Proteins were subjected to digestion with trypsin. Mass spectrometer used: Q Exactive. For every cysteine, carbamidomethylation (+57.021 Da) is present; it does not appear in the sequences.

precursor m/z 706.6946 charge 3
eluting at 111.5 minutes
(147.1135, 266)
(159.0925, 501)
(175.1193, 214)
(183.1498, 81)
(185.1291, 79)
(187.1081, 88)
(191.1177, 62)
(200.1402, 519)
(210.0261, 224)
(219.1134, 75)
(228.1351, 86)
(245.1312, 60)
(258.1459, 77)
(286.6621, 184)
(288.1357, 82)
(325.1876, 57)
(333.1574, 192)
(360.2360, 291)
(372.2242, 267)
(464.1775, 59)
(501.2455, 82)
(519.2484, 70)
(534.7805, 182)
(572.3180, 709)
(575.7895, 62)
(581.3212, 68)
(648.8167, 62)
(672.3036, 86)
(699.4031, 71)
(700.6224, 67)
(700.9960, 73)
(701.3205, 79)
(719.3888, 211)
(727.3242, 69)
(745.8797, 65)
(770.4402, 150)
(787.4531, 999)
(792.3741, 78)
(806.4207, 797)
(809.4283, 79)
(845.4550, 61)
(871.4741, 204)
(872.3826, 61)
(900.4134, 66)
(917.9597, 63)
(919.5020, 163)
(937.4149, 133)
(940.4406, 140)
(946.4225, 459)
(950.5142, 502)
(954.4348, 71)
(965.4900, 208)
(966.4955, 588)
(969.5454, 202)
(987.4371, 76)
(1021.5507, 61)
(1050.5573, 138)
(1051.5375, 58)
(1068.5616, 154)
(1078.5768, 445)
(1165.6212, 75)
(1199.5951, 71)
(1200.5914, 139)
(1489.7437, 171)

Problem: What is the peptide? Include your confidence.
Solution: WTNVKPQVDMISFPDGKR
ID confidence: 0.90
Other contenders: n/a

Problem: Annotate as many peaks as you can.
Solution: 806.4207 = y7, 572.3180 = y5, 966.4955 = y17^2, 159.0925 = W immonium, 360.2360 = y3, 175.1193 = y1, 719.3888 = y6, 286.6621 = y5^2, 534.7805 = b9^2, 1489.7437 = y13, 919.5020 = y8, 1068.5616 = b9, 1050.5573 = y9, 288.1357 = b2, 501.2455 = b4, 809.4283 = y14^2, 1199.5951 = b10, 1051.5375 = b9-17, 325.1876 = PQV internal

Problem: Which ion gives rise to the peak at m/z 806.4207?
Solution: The annotation at m/z 806.4207 is y7, which stands for the last 7 residues (SFPDGKR), charge 1+.

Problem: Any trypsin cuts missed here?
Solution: The chain stayed uncut after K17, which makes 1.